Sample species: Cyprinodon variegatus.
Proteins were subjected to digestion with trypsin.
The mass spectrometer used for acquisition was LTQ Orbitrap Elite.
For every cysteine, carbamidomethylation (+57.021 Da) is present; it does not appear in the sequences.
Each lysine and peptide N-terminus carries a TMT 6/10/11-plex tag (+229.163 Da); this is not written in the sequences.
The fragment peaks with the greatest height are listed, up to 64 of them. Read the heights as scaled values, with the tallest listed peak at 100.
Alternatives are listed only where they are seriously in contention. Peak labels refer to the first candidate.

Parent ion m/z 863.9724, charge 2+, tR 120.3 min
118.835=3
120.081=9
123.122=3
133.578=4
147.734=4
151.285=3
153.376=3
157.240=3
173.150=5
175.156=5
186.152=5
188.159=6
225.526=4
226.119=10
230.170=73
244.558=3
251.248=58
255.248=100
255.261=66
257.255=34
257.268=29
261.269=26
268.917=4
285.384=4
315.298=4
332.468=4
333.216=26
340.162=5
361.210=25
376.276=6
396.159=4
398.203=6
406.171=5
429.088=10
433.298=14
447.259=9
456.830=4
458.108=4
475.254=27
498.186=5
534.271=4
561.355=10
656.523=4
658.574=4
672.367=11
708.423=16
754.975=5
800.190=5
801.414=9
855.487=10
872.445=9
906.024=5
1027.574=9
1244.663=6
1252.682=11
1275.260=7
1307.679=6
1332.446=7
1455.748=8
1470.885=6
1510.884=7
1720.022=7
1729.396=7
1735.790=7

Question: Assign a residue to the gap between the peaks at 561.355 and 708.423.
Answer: With a residue mass of 147.068, phenylalanine (F) matches the gap of 147.068.

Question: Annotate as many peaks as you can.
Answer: 376.276 [y1+ +K], 433.298 [y2+ +G], 561.355 [y3+ +Q], 708.423 [y4+ +F], 855.487 [y5+ +F], 1027.574 [y7+ +TA], 1252.682 [y9+ +PQ], 361.210 [b1+ +M], 475.254 [b2+ +N], 801.414 [b5+ +PQT], 872.445 [b6+ +A], 333.216 [a1+], 447.259 [a2+], 340.162 [int(NPQ)], 398.203 [int(PQTA)], 120.081 [imm. F], 230.170 [whole tag]

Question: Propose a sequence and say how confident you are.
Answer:
1. MNPQTAFFQGK	99%

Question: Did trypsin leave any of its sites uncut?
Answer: No, none.

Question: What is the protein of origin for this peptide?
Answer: Sterol carrier protein 2b (A0A3Q2GC28), residues 97 to 107.

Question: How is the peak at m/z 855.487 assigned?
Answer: m/z 855.487, ion y5+, the last 5 residues (FFQGK), charge 1+.

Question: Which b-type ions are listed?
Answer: b1, b2, b5 and b6.